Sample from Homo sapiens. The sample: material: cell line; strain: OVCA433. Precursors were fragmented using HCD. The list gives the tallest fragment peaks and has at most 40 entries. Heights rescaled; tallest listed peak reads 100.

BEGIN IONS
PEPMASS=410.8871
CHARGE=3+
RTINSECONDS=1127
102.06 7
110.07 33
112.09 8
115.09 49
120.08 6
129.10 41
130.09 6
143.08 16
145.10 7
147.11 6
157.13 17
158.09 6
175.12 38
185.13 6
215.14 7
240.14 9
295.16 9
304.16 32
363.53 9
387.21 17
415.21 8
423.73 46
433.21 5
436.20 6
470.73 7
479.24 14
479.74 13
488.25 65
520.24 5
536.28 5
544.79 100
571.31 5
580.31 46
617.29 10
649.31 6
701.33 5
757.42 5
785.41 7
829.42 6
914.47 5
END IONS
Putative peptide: AALEKEREER (0.55) or AALQ[Deamidated]KEREER (0.35)
Precursor neutral mass: 1229.639 Da
Fragment matches, assuming the first:
- 544.79: y8 2+
- 488.25: y7 2+
- 115.09: a2
- 580.31: y9 2+
- 423.73: y6 2+
- 175.12: y1
- 304.16: y2
- 387.21: y9 3+
- 157.13: internal AL-CO
- 143.08: b2
- 479.24: y7-H2O 2+
- 479.74: y7-NH3 2+
- 295.16: y4 2+
- 363.53: y8 3+
- 112.09: imm. R-NH3
- 415.21: y6-NH3 2+
- 102.06: imm. E
- 158.09: y1-NH3
- 829.42: y6-NH3
- 185.13: internal AL
- 701.33: y5-NH3
- 536.28: y8-NH3 2+
- 433.21: y3